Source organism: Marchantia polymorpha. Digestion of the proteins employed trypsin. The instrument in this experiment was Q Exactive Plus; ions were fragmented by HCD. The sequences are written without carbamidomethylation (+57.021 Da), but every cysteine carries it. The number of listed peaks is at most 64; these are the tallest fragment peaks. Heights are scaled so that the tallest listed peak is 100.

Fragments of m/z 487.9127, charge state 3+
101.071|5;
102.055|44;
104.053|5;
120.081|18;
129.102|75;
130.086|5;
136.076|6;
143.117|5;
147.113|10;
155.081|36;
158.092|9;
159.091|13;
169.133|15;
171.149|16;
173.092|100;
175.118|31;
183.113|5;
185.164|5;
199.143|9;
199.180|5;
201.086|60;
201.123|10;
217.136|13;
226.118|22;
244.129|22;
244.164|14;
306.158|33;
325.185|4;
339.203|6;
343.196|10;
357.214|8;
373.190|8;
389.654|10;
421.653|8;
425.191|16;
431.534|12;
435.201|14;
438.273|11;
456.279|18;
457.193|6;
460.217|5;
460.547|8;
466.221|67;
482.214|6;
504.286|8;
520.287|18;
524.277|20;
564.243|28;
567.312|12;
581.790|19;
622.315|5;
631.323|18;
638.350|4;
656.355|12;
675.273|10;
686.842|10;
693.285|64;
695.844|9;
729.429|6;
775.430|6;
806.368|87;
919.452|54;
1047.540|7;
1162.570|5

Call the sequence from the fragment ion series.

With a charge of 3+, the precursor at m/z 487.9127 amounts to 1460.716 Da as a neutral molecule.

y series, C-terminal residue first, counted from water plus a proton (19.018):
y1 175.118: +156.100 = R
y2 306.158: +131.040 = M
y3 435.201: +129.043 = E
y4 564.243: +129.042 = E
y5 693.285: +129.042 = E
y6 806.368: +113.083 = L/I
y7 919.452: +113.084 = L/I
y8 1047.540: +128.088 = K
y9 1162.570: +115.030 = D
From the final y ion to the full peptide (MH+): 299.15 = a gap, perhaps L/I + W

Here is the b series, read from the N-terminus and starting from a proton (1.007):
b2 201.086: +200.079 = a gap, perhaps A + E
b? 656.355: +455.269 = a gap that this step does not resolve

Between the cleavages of b 201.086 and y 1162.570, by the precursor mass: 99.07 = V

Partial sequence: <gap 200.079>VDKLLEEEMR. L is written for L/I.

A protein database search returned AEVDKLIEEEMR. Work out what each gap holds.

The gap of 200.079 is AE, calculated 200.080.
Whole peptide: calculated 1460.718 Da, measured 1460.716.

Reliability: 99%
Annotated peaks: 102.055 -> E immonium, 104.053 -> M immonium, 158.092 -> y1-NH3, 173.092 -> a2, 175.118 -> y1, 201.086 -> b2, 244.129 -> int DK, 306.158 -> y2, 343.196 -> int VDK, 357.214 -> int DKL, 435.201 -> y3, 456.279 -> int VDKL, 524.277 -> y8++, 564.243 -> y4, 581.790 -> y9++, 622.315 -> y10-H2O++, 631.323 -> y10++, 638.350 -> b6-H2O, 656.355 -> b6, 675.273 -> y5-H2O, 686.842 -> y11-H2O++, 693.285 -> y5, 695.844 -> y11++, 806.368 -> y6, 919.452 -> y7, 1047.540 -> y8, 1162.570 -> y9